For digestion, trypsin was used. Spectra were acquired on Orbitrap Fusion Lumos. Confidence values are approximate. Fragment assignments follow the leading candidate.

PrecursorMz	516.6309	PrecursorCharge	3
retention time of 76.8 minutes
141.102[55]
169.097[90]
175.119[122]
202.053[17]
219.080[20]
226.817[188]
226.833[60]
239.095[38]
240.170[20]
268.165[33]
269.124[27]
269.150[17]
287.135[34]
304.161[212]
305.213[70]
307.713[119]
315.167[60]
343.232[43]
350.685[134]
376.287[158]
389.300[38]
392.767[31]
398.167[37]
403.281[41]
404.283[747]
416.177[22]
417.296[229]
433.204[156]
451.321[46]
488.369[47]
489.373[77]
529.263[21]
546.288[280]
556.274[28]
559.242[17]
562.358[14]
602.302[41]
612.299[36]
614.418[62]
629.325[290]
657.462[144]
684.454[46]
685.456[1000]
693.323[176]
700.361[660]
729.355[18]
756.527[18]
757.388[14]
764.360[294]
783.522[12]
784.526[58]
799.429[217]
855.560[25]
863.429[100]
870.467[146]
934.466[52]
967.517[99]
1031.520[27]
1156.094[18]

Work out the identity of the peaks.
b4 (685.456), b1 (404.283), y6-CH4SO (700.361), y6 (764.360), y5-CH4SO (629.325), y4 (546.288), y7-CH4SO (799.429), y2 (304.161), y5 (693.323), a1 (376.287), y3 (433.204), y8-CH4SO (870.467), a4 (657.462), y1 (175.119), y7 (863.429), y9-CH4SO (967.517), int(PA) (169.097), a2 (489.373), cleaved tag (305.213), b3 (614.418), b5 (784.526), int(PA-CO) (141.102), y8 (934.466), y2-NH3 (287.135), int(PAV) (268.165), y9 (1031.520), b6 (855.560), y3-NH3 (416.177), y4-NH3 (529.263), int(AM(+15.99)) (219.080), a5 (756.527)

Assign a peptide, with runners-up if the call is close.
(+304.21)-VLPAVAM(+15.99)LEER
Probability: 0.99

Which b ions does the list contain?
b1, b3, b4, b5 and b6.

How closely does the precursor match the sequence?
The theoretical m/z is 516.6311, which gives an error of -0.3 ppm.